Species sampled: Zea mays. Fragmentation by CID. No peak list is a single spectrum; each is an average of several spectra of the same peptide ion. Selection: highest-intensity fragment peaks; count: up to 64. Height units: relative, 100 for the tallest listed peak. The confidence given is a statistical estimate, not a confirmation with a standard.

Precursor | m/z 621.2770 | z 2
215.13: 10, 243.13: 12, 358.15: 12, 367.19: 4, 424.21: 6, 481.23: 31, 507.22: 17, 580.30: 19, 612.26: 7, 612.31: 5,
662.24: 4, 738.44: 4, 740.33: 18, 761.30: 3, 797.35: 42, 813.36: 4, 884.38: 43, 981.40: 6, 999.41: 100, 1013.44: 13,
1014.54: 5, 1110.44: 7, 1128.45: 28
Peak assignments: 367.19: y3, 424.21: y4, 481.23: y5, 580.30: y6, 740.33: y7, 797.35: y8, 884.38: y9, 999.41: y10, 1128.45: y11, 243.13: b2, 358.15: b3, 662.24: b6, 761.30: b7, 981.40: y10-H2O, 1110.44: y11-H2O, 215.13: a2, 612.26: prec-H2O++
Likeliest peptide: LEDSGC[+57.0215]VGGGYK
How sure: near certain
Next best: none found
Mods: carbamidomethylation on C6; Elemental formula: C51H80N14O20S; Theoretical neutral mass: 1240.5394 Da; Order taken from the database: G10-K12